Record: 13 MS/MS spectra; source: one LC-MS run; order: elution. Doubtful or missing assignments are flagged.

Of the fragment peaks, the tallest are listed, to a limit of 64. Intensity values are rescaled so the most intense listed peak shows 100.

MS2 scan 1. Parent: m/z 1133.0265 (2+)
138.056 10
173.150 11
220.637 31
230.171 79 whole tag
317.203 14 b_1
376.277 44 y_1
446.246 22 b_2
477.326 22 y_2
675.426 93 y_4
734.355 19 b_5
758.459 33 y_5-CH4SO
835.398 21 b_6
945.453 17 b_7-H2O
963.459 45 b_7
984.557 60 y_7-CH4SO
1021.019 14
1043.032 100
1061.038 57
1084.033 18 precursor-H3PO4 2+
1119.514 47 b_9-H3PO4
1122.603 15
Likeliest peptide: (tmt)-SENSSTQSS(ph)PEM(ox)PTTK(tmt), 90%; else (tmt)-SENSSTQS(ph)SPEM(ox)PTTK(tmt), 5%
Calculated monoisotopic mass: 2264.0285 Da
Source protein: Rap1 GTPase-activating protein 1 (Rap1gap, A2ALS5)

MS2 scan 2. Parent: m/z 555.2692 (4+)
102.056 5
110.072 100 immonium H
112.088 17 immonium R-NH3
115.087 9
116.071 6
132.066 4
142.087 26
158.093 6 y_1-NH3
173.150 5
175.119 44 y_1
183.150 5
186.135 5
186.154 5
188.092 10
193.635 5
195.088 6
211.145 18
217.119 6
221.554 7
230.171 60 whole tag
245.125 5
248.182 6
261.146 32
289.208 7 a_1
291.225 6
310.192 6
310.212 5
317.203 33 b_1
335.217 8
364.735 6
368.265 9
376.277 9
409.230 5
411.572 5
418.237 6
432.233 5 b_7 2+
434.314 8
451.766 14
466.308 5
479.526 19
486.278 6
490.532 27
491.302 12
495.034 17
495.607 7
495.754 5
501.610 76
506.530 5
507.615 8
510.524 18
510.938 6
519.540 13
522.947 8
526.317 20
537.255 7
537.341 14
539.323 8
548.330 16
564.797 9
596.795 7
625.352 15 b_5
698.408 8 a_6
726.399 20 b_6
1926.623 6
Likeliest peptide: (tmt)-SPPGGTHGS(ph)LK(tmt)TS(ph)AM(ox)R, 40%; else (tmt)-SPPGGTHGSLK(tmt)T(ph)S(ph)AM(ox)R, 25%; else (tmt)-SPPGGTHGS(ph)LK(tmt)T(ph)SAM(ox)R, 20%
Source protein: Adhesion G protein-coupled receptor L1 (Adgrl1, Q80TR1)

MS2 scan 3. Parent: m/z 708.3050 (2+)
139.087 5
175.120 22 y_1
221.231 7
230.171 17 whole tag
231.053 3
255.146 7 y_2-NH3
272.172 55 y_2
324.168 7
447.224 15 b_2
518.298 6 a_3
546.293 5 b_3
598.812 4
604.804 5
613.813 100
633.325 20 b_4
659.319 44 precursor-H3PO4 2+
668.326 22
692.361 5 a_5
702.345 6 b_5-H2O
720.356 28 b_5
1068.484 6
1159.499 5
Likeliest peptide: (tmt)-GC(cam)VSSPC(cam)S(ph)PR, 98%
Calculated monoisotopic mass: 1414.5937 Da
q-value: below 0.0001
Source protein: Tsc22 domain family, member 4 (Tsc22d4, D3YZZ4)

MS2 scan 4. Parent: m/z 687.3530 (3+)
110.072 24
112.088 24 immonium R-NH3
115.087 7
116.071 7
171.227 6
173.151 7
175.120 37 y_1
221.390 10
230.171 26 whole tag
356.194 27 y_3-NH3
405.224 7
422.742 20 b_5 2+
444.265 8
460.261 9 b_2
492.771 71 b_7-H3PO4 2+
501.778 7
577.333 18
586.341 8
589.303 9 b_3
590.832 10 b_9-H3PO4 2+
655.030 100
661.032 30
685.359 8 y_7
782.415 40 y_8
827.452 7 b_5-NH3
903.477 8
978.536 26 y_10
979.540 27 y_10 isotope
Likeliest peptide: (tmt)-TEEVRAS(ph)PVPGPGTPTR, 90%
Calculated monoisotopic mass: 2059.0302 Da
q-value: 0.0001
Source protein: TBC1 domain family member 10B (Tbc1d10b, Q8BHL3)

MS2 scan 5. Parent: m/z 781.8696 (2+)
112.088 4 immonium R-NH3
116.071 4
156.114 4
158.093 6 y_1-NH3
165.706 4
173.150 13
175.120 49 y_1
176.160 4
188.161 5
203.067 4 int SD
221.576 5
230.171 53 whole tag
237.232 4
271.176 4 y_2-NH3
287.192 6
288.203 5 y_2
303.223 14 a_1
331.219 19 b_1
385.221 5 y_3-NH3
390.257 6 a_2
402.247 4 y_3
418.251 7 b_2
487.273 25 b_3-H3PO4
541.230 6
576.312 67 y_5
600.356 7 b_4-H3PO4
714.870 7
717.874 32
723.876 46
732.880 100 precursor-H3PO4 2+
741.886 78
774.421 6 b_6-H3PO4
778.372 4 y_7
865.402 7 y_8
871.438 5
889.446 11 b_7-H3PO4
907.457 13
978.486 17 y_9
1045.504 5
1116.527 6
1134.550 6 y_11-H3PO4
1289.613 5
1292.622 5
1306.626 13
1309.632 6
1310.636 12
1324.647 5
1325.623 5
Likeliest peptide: (tmt)-TSS(ph)LSSDSSNLR, 98%
Calculated monoisotopic mass: 1561.7188 Da
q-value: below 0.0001
Source protein: Dysbindin domain-containing protein 2 (Dbndd2, Q9CRD4)

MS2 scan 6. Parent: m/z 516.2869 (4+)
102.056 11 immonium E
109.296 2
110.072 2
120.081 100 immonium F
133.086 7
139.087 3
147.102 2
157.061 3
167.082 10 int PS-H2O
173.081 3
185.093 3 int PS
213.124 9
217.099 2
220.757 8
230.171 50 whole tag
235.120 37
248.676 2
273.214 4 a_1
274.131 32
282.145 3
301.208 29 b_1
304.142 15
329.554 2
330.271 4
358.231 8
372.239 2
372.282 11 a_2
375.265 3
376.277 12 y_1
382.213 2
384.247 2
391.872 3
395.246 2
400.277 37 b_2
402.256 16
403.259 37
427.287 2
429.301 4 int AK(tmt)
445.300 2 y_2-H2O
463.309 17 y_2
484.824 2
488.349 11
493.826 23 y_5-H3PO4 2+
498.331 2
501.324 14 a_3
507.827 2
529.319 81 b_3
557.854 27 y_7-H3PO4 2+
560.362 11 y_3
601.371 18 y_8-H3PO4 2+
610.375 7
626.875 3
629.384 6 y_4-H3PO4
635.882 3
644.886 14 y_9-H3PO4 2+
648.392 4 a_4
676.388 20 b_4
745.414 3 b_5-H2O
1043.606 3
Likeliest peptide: (tmt)-AVEFSSGAK(tmt)S(ph)PSK(tmt), 99%
Calculated monoisotopic mass: 2061.1116 Da
Source protein: Adenomatous polyposis coli protein (Apc, Q61315)

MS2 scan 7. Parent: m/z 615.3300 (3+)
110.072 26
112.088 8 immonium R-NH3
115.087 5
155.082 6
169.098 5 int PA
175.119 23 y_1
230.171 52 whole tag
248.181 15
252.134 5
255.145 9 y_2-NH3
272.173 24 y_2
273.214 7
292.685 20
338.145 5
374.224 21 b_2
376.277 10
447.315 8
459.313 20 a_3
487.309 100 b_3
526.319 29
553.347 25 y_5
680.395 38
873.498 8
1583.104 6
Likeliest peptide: (tmt)-GSLPPASSPTS(ph)PALPR, 45%; else (tmt)-GSLPPASS(ph)PTSPALPR, 25%; else (tmt)-GSLPPAS(ph)SPTSPALPR, 10%; else (tmt)-GSLPPASSPT(ph)SPALPR, 5%
Source protein: SH3 and multiple ankyrin repeat domains protein 1 (Shank1, D3YZU1)

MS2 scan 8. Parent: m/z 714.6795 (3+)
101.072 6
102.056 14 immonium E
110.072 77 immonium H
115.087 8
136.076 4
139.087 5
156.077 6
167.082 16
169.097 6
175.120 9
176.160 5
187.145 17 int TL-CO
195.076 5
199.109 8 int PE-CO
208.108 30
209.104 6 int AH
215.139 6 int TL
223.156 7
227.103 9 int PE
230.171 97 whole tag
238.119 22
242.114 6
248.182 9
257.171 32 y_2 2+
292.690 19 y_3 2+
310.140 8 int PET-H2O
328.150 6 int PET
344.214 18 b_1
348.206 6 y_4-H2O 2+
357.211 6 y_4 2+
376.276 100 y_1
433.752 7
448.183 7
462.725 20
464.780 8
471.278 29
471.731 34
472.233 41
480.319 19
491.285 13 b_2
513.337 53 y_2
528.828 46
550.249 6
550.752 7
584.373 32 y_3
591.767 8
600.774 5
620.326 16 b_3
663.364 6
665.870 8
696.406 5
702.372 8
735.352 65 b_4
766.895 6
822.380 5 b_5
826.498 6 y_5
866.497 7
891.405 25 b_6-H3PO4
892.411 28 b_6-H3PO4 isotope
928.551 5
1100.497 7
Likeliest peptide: (tmt)-NFEDSS(ph)PETLEAHK(tmt), 80%; else (tmt)-NFEDSSPET(ph)LEAHK(tmt), 15%
Source protein: Importin-11 (Ipo11, Q8K2V6)

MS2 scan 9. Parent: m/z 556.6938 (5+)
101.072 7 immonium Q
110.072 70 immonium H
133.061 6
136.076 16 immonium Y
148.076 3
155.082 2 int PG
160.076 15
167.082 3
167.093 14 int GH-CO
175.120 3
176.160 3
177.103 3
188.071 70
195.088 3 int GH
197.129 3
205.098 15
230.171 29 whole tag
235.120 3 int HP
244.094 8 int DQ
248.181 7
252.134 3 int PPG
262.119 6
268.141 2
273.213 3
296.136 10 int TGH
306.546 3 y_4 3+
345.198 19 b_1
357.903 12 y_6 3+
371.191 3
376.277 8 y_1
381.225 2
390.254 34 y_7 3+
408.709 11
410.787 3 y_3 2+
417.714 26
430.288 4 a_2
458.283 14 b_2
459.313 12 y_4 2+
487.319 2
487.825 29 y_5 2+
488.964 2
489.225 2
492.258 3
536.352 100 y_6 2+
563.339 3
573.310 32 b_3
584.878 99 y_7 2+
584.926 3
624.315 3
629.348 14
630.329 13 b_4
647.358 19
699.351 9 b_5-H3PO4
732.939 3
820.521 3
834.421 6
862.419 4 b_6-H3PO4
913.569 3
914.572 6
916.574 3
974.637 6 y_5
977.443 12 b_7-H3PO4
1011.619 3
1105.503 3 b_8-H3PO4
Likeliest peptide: (tmt)-DLDGS(ph)YDQLTGHPPGPSK(tmt)K(tmt), 99%
Calculated monoisotopic mass: 2778.4198 Da
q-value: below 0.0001
Source protein: A-type potassium channel modulatory protein KCNIP2 (Kcnip2, Q9JJ69)

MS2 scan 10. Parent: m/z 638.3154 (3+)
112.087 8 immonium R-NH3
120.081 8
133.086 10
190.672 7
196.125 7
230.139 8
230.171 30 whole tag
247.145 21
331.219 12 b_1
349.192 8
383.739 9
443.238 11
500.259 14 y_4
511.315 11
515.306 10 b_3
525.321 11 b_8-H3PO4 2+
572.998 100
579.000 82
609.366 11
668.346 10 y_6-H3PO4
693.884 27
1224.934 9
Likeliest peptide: (tmt)-TPSIS(ph)PVRVS(ph)PNNR, 85%; else other, 15%
Calculated monoisotopic mass: 1911.9172 Da
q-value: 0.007
Source protein: Catenin delta-2 (Ctnnd2, O35927)

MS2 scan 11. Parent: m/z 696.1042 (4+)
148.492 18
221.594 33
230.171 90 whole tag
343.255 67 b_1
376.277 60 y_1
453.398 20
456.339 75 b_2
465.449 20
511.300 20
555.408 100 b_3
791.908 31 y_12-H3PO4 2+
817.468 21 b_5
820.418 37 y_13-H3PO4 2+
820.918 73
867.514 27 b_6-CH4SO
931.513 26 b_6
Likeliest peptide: (tmt)-LIVM(ox)DNLGPEQERDTGS(ph)PQK(tmt), 70%; else (tmt)-LIVM(ox)DNLGPEQERDT(ph)GSPQK(tmt), 20%
Source protein: Sipa1l3 protein (Sipa1l3, Q4VBF3)

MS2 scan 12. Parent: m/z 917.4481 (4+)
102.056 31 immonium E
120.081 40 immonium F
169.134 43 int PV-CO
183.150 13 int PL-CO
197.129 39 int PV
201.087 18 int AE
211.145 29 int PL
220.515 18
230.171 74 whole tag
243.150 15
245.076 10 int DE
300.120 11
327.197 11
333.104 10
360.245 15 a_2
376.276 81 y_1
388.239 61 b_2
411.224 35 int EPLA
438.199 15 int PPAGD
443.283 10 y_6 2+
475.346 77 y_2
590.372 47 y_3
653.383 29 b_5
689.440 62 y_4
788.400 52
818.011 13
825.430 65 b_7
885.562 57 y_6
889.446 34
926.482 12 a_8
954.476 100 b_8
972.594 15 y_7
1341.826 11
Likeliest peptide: (tmt)-SAPPAGDEPLAETES(ph)ESEAELAGFSPVVDVK(tmt), 30%; else (tmt)-SAPPAGDEPLAETESES(ph)EAELAGFSPVVDVK(tmt), 30%; else (tmt)-SAPPAGDEPLAET(ph)ESESEAELAGFSPVVDVK(tmt), 25%; else other, 15%
Source protein: Reticulophagy regulator 2 (Retreg2, Q6NS82)

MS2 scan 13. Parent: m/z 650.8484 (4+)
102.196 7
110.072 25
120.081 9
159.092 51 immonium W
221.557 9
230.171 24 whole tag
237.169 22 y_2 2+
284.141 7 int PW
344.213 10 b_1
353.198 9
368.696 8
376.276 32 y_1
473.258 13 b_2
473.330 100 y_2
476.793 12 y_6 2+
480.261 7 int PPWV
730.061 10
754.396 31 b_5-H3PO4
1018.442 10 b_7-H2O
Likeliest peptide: (tmt)-NEPTT(ph)PSWLAEIPPWVPK(tmt), 60%; else (tmt)-NEPT(ph)TPSWLAEIPPWVPK(tmt), 25%; else other, 15%
Source protein: Microtubule-associated protein 1A (Map1a, Q9QYR6)

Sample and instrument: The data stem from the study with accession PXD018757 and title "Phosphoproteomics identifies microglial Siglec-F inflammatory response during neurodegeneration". The biological material was derived from Mus musculus. Sample details: method: TMT labelled, phosphopeptide enrichment, LC-MS/MS. The proteins were cleaved with trypsin. For these spectra the fragmentation method was HCD.